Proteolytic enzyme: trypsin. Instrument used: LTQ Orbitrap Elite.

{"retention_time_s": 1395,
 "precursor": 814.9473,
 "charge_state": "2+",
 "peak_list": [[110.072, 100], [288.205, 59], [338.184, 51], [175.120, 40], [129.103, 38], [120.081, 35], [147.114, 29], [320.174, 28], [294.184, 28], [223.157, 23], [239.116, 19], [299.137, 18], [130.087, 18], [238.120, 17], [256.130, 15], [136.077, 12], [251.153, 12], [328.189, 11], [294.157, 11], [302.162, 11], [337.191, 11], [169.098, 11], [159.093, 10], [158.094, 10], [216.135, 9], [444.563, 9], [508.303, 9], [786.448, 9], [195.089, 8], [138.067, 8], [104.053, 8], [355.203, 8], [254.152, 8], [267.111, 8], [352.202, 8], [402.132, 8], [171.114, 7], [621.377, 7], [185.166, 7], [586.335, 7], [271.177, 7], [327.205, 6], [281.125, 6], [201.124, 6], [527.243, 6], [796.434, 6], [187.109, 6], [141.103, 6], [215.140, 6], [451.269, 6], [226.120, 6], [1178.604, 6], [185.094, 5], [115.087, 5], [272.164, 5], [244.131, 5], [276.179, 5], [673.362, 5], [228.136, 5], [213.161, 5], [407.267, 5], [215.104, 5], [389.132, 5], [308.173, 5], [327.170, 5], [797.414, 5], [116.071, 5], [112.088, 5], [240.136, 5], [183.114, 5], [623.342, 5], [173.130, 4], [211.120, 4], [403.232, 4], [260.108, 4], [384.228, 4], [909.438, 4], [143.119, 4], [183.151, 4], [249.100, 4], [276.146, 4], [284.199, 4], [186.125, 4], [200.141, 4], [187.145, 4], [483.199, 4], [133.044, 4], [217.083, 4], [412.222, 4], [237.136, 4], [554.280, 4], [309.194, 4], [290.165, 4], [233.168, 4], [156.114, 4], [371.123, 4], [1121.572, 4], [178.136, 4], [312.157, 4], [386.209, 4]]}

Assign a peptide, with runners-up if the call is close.
VTHIGLVNGDDTLFK
Assignment confidence: 0.99

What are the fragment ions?
110.072: imm. H | 120.081: imm. F | 129.103: y1-H2O | 130.087: y1-NH3 | 147.114: y1 | 173.130: a2 | 183.114: b2-H2O | 201.124: b2 | 284.199: internal-IGL | 294.184: y2 | 308.173: internal-HIG | 320.174: b3-H2O | 327.205: internal-LVN | 338.184: b3 | 352.202: internal-THI | 384.228: internal-GLVN | 389.132: internal-GDDT | 407.267: y3 | 451.269: b4 | 621.377: b6 | 623.342: y5 | 909.438: y8 | 1121.572: b11 | 1178.604: y11

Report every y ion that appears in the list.
y1, y2, y3, y5, y8 and y11.